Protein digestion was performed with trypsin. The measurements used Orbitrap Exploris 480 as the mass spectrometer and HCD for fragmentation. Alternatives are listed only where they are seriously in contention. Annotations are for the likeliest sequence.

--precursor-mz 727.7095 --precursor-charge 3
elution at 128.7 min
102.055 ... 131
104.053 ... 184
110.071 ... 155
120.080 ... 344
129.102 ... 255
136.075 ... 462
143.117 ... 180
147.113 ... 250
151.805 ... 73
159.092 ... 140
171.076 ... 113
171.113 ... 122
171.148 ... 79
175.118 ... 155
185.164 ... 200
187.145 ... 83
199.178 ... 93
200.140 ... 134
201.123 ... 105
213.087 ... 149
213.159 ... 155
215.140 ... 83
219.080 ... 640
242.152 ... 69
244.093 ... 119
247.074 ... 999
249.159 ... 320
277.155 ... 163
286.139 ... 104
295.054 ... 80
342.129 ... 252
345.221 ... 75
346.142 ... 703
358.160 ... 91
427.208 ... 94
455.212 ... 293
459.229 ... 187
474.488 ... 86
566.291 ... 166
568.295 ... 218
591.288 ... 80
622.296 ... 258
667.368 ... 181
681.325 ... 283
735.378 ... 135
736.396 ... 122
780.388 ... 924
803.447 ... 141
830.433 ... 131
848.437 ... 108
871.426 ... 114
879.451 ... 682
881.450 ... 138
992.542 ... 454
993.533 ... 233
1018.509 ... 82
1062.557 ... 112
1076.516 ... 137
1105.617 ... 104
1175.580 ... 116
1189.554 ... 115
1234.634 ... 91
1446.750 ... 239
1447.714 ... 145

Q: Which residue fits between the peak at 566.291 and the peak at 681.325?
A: The separation is 115.034, consistent with aspartate (D) at residue mass 115.027.

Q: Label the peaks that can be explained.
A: y1 +K (147.113), y5 (566.291), y6 +D (681.325), y7 +V (780.388), y8 +V (879.451), y9 +L (992.542), y10 +I (1105.617), y13 +PDE (1446.750), b2 +DM (247.074), b3 +V (346.142), b4 +L (459.229), b5 +Y (622.296), b6 +L (735.378), b9 +PDE (1076.516), y1-H2O (129.102), y2-H2O (200.140), y2-NH3 (201.123), a2 (219.080), int(VL-CO) (185.164), int(PD) (213.087), int(VL) (213.159), int(LY-CO) (249.159), int(LY) (277.155), int(PDE) (342.129), int(DEI) (358.160), int(LPDE) (455.212), int(PDEIL) (568.295), int(PDEILV) (667.368), Imm-E (102.055), Imm-M (104.053), Imm-Y (136.075)

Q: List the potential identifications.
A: DMVLYLPDEILVVDNYAAK (99%)